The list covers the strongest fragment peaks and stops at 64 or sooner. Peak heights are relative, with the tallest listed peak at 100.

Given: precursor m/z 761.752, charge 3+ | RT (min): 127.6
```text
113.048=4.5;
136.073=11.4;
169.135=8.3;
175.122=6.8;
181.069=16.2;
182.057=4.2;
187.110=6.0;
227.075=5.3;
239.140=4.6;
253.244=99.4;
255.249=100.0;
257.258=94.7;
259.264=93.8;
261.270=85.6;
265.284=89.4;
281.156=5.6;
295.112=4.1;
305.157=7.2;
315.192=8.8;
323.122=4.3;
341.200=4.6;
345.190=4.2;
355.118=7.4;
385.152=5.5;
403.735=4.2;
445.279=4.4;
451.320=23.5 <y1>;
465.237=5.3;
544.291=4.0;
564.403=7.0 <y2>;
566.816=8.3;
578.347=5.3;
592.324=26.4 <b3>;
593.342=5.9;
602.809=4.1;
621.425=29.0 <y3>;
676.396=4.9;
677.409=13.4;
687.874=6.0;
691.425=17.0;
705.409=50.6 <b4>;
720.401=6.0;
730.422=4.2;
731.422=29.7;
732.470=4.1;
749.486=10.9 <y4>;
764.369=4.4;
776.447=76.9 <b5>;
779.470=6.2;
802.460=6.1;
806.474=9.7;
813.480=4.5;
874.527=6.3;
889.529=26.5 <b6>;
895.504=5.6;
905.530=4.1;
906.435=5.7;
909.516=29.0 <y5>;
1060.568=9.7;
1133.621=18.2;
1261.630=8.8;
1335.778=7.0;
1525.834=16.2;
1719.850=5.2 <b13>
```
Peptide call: (+304.21)-GTEIAIEDQIC(+57.02)QGLK(+304.21)
Confidence in the match: confident
PTMs: a TMTpro tag on the N-terminus, carbamidomethylation on C11 and a TMTpro tag on K15
Formula: C86[13C]14H169N21[15N]4O32S
Theoretical neutral mass: 2282.2437 Da
Backbone bonds with an ion: 9 of 14
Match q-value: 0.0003
Taxon: Cricetulus griseus
Residues the ladder does not order: G1-E3, E7-I10

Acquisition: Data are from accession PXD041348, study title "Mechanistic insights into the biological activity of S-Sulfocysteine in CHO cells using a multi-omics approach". Material from Cricetulus griseus was analysed. Sample details: run type: fraction series; strain: CHO-K1 GS; material: cells; extract: tryptic peptides, high pH reversed-phase fraction; fraction: fraction 2. For digestion, trypsin was used. Mass spectrometer used: timsTOF Pro.